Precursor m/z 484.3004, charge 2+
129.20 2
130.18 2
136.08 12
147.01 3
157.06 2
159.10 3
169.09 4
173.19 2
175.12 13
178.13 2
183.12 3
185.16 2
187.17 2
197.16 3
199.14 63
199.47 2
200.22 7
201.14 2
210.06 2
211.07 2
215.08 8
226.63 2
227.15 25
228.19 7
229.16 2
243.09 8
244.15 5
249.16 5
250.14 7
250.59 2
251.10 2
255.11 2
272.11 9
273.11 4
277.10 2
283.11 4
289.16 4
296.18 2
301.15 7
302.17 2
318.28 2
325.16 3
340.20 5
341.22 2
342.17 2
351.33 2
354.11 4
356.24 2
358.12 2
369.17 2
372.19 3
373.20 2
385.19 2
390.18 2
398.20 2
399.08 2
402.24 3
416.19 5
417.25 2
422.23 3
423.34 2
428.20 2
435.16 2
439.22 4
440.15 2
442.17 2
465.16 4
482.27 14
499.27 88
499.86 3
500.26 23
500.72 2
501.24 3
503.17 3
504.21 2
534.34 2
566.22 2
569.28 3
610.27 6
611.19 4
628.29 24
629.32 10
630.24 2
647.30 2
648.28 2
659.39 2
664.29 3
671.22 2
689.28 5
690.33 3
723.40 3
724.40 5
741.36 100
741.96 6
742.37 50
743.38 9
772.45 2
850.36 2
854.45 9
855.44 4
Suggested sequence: LILEPINR
How sure: 99%
Precursor error: +0.0 ppm; Matched intensity: 55%; Species: Trichodesmium erythraeum; Order taken from the database: none
Interpreted peaks: y1-H2O 157.06, y1 175.12, a2 199.14, b2 227.15, y2-NH3 272.11, y2 289.16, b3 340.20, y3-NH3 385.19, y3 402.24, y4-NH3 482.27, y4 499.27, y5-H2O 610.27, y5 628.29, y5 13C 629.32, y6-H2O 723.40, y6-NH3 724.40, y6 741.36, y7 854.45, y7 13C 855.44

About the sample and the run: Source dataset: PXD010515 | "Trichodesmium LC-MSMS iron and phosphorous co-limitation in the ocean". The sample was sourced from Trichodesmium erythraeum IMS101. Experimental condition: strain: IMS101. The digest was prepared with trypsin. Instrument | Orbitrap Fusion. MS2 resolution: low (0.5 m/z tolerance).